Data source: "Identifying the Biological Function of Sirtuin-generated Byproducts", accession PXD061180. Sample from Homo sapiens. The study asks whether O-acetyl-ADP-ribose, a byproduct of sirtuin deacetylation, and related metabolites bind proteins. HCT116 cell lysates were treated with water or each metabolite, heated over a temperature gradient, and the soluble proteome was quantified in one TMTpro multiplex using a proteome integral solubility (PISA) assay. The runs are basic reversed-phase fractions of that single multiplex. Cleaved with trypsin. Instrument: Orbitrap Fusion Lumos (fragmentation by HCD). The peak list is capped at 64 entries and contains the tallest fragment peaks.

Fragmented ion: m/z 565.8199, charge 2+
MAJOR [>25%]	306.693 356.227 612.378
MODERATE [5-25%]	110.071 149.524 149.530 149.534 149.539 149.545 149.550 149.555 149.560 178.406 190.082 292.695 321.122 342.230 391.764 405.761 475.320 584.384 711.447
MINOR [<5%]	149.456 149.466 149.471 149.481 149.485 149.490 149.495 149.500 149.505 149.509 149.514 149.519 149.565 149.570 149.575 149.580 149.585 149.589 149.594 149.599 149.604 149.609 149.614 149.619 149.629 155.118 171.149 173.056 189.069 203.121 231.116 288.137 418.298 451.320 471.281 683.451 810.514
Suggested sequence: [TMTpro]-LGHVVMGN, probability 98%
Modifications: a TMTpro tag on the N-terminus
Formula: C43[13C]7H84N12[15N]2O13S
Error: +1.2 ppm
Share of listed intensity explained: 39%
Backbone bonds with an ion: 6 of 7
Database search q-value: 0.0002
Source protein: Eukaryotic translation initiation factor 3 subunit E (EIF3E, P60228)
Location: 388-395
Organism: Homo sapiens
Neutral mass: 1129.625 Da
Peptide ends: one end was not made by the enzyme
Order not fixed by the main ion series: G7-N8
Marked peaks: imm. H = 110.07, y2-NH3+ = 173.06, y2+ = 190.08, internal VMG = 288.14, y3+ = 321.12, b4++ = 356.23, b5++ = 405.76, b1+ = 418.30, b6++ = 471.28, b2+ = 475.32, a3+ = 584.38, b3+ = 612.38, a4+ = 683.45, b4+ = 711.45, b5+ = 810.51